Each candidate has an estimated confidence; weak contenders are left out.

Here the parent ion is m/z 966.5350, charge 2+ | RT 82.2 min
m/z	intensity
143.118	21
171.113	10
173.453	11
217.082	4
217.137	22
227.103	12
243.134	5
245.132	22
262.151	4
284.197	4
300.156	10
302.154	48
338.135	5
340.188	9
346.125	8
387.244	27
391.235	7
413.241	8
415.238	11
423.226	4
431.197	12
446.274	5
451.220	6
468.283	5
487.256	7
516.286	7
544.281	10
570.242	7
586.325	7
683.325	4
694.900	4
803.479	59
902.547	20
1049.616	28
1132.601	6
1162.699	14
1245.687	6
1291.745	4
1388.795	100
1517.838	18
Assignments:
262.151 → y2
446.274 → y4
803.479 → y7
902.547 → y8
1049.616 → y9
1162.699 → y10
1291.745 → y11
1388.795 → y12
694.900 → y12^2
1517.838 → y13
245.132 → b2
302.154 → b3
415.238 → b4
544.281 → b5
217.137 → a2
387.244 → a4
516.286 → a5
143.118 → internal LG-CO
171.113 → internal LG
227.103 → internal EP
243.134 → internal IE
284.197 → internal LGI
300.156 → internal GIE
340.188 → internal IEP
413.241 → internal LGIE
487.256 → internal PELF
586.325 → internal PELFV
Proposed peptide: MLGIEPELFVPLFAISR (0.99)
Elemental formula: C92H146N20O23S | Precursor error: -1.9 ppm | Explained intensity: 85% | Backbone bonds with an ion: 11 of 16 | Neutral mass: 1931.055 Da | Stretches of unproven order: M1-L2, P11-F13, A14-I15, S16-R17

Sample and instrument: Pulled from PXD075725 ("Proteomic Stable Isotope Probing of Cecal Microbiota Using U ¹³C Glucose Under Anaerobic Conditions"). Cleavage enzyme: trypsin. Recorded with HCD fragmentation (instrument: Orbitrap Fusion Lumos).